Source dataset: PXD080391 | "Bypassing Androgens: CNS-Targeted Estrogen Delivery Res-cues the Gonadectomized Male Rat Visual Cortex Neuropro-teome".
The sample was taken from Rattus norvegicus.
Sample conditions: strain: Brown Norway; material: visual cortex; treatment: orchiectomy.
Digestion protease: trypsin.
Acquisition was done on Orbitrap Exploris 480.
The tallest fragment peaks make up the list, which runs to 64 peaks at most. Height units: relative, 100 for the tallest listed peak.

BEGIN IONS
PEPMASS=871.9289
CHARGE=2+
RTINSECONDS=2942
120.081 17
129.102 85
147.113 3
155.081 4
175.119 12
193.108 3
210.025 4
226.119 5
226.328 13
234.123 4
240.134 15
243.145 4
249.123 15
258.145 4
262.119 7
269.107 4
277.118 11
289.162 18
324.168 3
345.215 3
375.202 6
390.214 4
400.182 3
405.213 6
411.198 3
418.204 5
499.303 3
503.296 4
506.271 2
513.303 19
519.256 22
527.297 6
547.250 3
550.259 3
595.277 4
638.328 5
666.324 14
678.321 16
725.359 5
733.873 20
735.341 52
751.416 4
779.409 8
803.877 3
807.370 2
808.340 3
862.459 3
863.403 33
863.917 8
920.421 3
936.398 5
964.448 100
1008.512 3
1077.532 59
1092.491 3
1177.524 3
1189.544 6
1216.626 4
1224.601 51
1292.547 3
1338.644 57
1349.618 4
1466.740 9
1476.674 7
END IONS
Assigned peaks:
ion	m/z
y(1)	175.12
y(2)	289.16
y(3)	418.20
y(5)	678.32
y(6)	735.34
y(7)	863.40
y(8)	964.45
y(9)	1077.53
y(10)	1224.60
y(11)	1338.64
y(12)	1466.74
y(12)++	733.87
b(2)	277.12
b(3)	405.21
b(4)	519.26
b(5)	666.32
b(6)	779.41
b(8)	1008.51
y(12)-NH3++	725.36
a(2)	249.12
a(5)	638.33
a(6)	751.42
int. GP	155.08
int. NF-CO	234.12
int. EK-H2O	240.13
int. KN	243.15
int. EK	258.15
int. NF	262.12
int. NFI	375.20
int. KNF	390.21
int. KNFI	503.30
imm. F	120.08
Candidate: FEKNFITQGPYENR (prob. 0.99)
Mods: none
Elemental formula: C79H115N21O24
Theoretical neutral mass: 1741.8424 Da
Matched intensity: 73%
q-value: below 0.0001
Organism: Rattus norvegicus